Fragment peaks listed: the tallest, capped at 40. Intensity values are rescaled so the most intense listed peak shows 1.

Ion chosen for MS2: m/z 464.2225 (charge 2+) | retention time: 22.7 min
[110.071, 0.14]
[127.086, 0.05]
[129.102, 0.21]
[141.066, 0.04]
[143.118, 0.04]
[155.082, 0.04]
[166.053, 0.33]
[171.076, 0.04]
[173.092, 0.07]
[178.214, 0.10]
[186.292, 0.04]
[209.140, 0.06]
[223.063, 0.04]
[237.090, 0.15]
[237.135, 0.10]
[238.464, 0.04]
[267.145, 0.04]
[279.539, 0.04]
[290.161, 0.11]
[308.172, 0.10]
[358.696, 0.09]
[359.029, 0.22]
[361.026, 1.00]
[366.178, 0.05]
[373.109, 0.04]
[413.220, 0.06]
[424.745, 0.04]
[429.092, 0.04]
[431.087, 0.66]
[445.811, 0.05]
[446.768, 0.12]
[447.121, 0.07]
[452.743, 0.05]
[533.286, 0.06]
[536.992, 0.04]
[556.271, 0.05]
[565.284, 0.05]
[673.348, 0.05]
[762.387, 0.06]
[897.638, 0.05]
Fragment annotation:
  166.053 y(1) +M(ox)
  237.090 y(2) +A
  237.135 b(2) +HV
  308.172 b(3) +A
  533.286 b(5) +PQ
  267.145 b(5)^2+
  762.387 b(8) +GTA
  173.092 y(2)-CH4SO
  556.271 y(6)-CH4SO
  290.161 b(3)-H2O
  673.348 b(7)-H2O
  209.140 a(2)
  110.071 immonium H
Call: HVAPQGTAM(ox) [99%]
Modifications: oxidation on M9; Molecular formula: C38H62N12O13S; Precursor mass error: +2.6 ppm; Explained intensity: 29%; Bond coverage: 5 of 8; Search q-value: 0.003; Protein match: Complement component C8 gamma chain (C8G, P07360); Residues whose order the peaks leave open: H1-V2, P4-Q5, G6-T7

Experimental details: Taxonomy: Homo sapiens. Conditions of this sample: extract: HLA-I bound peptides (immunoprecipitation). These peptides were analyzed without prior protease digestion. Instrument: Orbitrap Fusion Lumos (fragmentation by HCD).